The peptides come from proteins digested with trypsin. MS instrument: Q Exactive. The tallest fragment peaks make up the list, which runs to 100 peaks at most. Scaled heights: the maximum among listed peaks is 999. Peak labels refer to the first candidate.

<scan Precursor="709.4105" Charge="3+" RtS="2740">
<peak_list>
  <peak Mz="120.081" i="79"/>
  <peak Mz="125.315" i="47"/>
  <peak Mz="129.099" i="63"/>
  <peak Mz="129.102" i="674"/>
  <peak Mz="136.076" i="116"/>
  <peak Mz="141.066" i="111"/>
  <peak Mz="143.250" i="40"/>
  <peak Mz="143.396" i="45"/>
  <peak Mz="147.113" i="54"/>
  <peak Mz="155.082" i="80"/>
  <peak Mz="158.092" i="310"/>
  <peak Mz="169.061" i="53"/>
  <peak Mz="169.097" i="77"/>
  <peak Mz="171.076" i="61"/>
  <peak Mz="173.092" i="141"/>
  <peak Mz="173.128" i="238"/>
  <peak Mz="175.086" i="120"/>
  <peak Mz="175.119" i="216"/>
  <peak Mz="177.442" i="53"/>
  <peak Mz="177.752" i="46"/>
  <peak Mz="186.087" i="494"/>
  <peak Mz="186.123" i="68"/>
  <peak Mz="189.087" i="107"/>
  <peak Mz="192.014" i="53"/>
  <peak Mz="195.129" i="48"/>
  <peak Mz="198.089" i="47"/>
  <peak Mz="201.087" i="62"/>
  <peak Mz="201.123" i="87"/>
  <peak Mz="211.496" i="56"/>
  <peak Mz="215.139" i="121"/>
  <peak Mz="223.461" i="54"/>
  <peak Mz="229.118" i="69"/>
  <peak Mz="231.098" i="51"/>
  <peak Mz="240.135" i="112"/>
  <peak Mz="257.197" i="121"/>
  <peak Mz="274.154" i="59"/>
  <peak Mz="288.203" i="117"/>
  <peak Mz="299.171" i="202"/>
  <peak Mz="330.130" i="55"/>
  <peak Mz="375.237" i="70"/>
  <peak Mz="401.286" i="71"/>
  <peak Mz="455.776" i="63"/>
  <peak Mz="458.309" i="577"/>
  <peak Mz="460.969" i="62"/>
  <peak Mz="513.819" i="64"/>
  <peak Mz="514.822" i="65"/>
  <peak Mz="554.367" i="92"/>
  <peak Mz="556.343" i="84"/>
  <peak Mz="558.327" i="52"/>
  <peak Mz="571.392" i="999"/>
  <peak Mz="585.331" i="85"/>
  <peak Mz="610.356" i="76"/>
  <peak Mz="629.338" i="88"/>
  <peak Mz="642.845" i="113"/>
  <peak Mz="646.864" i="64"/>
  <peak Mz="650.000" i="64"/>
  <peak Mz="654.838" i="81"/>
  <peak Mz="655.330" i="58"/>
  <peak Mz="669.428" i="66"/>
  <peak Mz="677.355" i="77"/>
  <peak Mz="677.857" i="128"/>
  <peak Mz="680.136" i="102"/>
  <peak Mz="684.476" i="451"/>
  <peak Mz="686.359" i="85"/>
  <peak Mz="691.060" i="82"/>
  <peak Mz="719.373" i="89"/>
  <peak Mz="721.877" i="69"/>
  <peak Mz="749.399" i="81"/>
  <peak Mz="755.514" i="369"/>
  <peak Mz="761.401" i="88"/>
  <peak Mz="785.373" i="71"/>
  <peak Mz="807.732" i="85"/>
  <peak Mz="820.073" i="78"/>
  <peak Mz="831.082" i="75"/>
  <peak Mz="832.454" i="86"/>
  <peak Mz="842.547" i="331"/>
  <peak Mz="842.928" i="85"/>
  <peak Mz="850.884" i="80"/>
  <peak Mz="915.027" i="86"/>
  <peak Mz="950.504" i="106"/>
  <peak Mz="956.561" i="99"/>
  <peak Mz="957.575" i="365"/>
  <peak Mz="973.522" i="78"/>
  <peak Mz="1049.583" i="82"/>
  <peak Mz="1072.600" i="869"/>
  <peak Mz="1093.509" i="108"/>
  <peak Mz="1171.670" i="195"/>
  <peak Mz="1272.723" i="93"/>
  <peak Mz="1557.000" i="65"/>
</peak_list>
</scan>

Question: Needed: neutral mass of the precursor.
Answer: Subtract 1.00728 from the m/z and multiply the result by 3: 2125.210 Da.

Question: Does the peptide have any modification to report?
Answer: No, none.

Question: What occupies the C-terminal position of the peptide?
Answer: R, that is, arginine.

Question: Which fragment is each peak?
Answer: {"175.119": "y1", "288.203": "y2", "401.286": "y3", "458.309": "y4", "571.392": "y5", "684.476": "y6", "755.514": "y7", "842.547": "y8", "957.575": "y9", "1072.600": "y10", "1171.670": "y11", "1272.723": "y12", "186.087": "b2", "299.171": "b3", "585.331": "b11++", "642.845": "b12++", "686.359": "b13++", "721.877": "b14++", "554.367": "y5-NH3", "169.061": "b2-NH3", "677.355": "b13-H2O++", "158.092": "a2", "173.128": "int. TV-CO", "186.123": "int. KG", "201.123": "int. TV", "215.139": "int. LT", "257.197": "int. KK", "330.130": "int. VDD"}

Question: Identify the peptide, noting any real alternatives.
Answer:
#1 NALKKGELTVDDSAIIGIIR (99%)

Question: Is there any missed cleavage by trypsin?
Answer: 2, on the C-terminal side of K4 and K5.